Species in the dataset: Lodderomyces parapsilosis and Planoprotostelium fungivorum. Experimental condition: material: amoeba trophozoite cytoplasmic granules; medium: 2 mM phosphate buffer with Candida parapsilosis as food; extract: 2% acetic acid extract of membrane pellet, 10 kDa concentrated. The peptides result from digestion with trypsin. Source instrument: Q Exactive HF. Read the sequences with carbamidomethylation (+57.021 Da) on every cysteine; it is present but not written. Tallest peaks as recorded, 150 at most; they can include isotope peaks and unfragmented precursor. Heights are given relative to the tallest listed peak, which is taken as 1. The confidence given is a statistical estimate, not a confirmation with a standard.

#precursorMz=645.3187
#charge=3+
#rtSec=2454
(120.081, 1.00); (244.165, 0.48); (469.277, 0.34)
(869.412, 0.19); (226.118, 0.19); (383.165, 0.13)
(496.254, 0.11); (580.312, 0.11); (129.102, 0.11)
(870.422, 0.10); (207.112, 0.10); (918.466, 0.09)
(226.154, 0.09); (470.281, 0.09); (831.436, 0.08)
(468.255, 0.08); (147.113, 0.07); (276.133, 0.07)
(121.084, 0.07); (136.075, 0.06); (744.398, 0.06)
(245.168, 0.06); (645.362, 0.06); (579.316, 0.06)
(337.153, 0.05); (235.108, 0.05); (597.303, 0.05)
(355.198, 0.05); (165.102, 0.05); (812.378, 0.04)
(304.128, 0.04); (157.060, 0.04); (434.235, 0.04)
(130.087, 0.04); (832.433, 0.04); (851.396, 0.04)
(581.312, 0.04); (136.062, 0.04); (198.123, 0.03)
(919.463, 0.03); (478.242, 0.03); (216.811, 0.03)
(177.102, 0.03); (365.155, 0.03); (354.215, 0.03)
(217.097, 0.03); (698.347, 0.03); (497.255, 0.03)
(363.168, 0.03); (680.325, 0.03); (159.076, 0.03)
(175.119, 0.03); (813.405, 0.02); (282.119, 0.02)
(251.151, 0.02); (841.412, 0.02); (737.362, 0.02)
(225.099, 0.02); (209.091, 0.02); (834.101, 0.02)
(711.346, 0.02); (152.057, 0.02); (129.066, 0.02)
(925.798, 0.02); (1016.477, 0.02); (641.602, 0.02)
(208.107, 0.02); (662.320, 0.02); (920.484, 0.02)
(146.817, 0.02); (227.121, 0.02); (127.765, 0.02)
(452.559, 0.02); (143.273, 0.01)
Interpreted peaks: 147.113 [y1] | 244.165 [y2] | 469.277 [y4] | 744.398 [y6] | 831.436 [y7] | 918.466 [y8] | 159.076 [b2] | 383.165 [b4] | 496.254 [b5] | 597.303 [b6] | 698.347 [b7] | 869.412 [b10] | 1016.477 [b11] | 129.102 [y1-H2O] | 130.087 [y1-NH3] | 226.154 [y2-H2O] | 354.215 [y3-H2O] | 355.198 [y3-NH3] | 580.312 [y5-NH3] | 711.346 [y14-NH3^2] | 365.155 [b4-H2O] | 478.242 [b5-H2O] | 737.362 [b8-H2O] | 851.396 [b10-H2O] | 468.255 [a5] | 841.412 [a10] | 198.123 [QP-CO internal] | 207.112 [FS-CO internal] | 217.097 [FS-H2O internal] | 225.099 [SH internal] | 226.118 [QP internal] | 235.108 [FS internal] | 251.151 [HI internal] | 276.133 [FQ internal] | 282.119 [GSH internal] | 363.168 [SFQ internal] | 120.081 [imm F] | 121.084 [imm F isotope] | 227.121 [QP internal isotope] | 245.168 [y2 isotope] | 470.281 [y4 isotope] | 497.255 [b5 isotope] | 581.312 [y5-NH3 isotope] | 832.433 [y7 isotope] | 870.422 [b10 isotope] | 919.463 [y8 isotope]
Possible identities: {"TGSHITTGGGFSSFQPQPK": "very strong, 99%"}
Chemical formula: C85H128N24O28 | Bond coverage: 12 of 18 | Protein match: Peptidase S53 domain-containing protein (PROFUN_14713, A0A2P6MZ51) | Residues: 533-551 | Neutral mass: 1932.934 Da